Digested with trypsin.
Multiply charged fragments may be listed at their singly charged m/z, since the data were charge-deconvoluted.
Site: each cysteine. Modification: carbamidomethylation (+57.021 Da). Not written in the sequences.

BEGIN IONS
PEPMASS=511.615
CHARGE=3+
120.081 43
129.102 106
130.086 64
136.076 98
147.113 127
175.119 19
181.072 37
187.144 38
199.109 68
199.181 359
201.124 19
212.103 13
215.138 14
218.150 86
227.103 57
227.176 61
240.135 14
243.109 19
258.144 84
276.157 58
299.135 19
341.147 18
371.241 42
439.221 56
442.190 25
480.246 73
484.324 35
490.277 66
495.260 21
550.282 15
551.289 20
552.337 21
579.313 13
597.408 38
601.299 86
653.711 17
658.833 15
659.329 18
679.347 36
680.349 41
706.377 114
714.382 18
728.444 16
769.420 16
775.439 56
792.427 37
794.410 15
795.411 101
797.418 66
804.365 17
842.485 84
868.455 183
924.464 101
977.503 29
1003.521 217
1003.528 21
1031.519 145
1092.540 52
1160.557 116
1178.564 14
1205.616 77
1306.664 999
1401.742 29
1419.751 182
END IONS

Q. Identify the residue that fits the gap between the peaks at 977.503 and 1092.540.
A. A residue mass of 115.027, that of aspartate (D), matches the observed gap of 115.037.

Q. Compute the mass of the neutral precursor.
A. The value is 1531.823 Da, the product of (m/z − 1.00728) and 3.

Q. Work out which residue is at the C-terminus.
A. Lysine, K.

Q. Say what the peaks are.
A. 147.113 (y1), 276.157 (y2), 439.221 (y3), 706.377 (y6), 977.503 (y8), 1092.540 (y9), 1205.616 (y10), 1306.664 (y11), 1419.751 (y12), 227.176 (b2), 129.102 (y1-H2O), 130.086 (y1-NH3), 258.144 (y2-H2O), 480.246 (y8-H2O++), 1401.742 (y12-H2O), 199.181 (a2), 187.144 (int(IT-CO)), 215.138 (int(IT)), 136.076 (imm. Y)

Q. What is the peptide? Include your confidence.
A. LITLDRDPVAYEK
Certainty: 0.99

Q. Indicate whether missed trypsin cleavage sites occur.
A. Missed cleavage count: 1; located after R6.